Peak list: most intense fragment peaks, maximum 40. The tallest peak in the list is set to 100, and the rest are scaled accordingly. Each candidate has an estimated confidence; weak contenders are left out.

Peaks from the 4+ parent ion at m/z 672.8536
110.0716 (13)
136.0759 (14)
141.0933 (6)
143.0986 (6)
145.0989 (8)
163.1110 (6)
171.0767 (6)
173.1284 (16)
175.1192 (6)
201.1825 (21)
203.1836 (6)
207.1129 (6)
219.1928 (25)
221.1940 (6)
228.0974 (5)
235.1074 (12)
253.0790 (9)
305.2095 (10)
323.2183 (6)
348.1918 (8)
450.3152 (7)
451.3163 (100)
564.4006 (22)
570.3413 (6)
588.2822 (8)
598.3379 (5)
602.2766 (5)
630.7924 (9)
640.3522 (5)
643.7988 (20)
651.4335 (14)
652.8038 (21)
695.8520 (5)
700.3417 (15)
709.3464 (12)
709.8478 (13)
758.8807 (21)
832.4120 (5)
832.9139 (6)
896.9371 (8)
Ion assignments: 451.3163: y1, 564.4006: y2, 758.8807: b13++, 652.8038: b11++, 643.7988: b11-H2O++, 700.3417: b12-H2O++, 651.4335: y3, 136.0759: imm. Y, 709.8478: b12++ 13C, 110.0716: imm. H, 235.1074: b2, 709.3464: b12++, 305.2095: tag ion, 348.1918: b3, 896.9371: b15++, 570.3413: a5, 207.1129: a2, 832.9139: b14++ 13C, 602.2766: b10++, 598.3379: b5, 832.4120: b14++
Putative peptide: YAILHHEDSHTIVFESGTSIK(itraq8)
Estimated probability: 0.99
Chemical formula: C114[13C]7H186N31[15N]O37
Monoisotopic mass: 2687.3862 Da
Matched intensity: 67%
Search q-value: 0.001
Residues the ladder does not order: Y1-A2, L4-H5, H6-H10, S16-T18

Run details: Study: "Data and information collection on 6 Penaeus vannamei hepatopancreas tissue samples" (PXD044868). This one is from Penaeus vannamei. Conditions of this sample: material: hepatopancreas; treatment: white spot syndrome virus infection; time: 12 h post infection. Protease: trypsin. The experiment used Q Exactive HF as its mass spectrometer.